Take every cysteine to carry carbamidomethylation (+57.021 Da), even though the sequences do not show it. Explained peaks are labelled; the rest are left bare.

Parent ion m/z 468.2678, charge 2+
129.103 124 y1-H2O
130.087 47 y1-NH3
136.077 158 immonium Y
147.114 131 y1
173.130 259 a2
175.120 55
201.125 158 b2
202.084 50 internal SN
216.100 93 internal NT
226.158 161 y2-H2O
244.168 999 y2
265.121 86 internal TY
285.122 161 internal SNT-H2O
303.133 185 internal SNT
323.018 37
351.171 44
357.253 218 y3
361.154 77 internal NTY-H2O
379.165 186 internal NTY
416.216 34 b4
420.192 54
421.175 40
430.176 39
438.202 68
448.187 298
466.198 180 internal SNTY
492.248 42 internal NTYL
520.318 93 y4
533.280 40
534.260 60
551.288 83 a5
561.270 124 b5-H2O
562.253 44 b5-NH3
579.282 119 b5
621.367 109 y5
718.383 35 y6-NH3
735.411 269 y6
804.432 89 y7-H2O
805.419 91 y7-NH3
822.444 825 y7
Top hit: ISNTYLPK
Assignment confidence: 99%
Runners-up: nothing close
Modifications: none | Bond coverage: 7 of 7 | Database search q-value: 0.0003 | Neutral mass: 934.521 Da | Order not shown by the fragments: none

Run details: Protease used: trypsin. Fragment spectra were generated by HCD and measured on Orbitrap Fusion Lumos.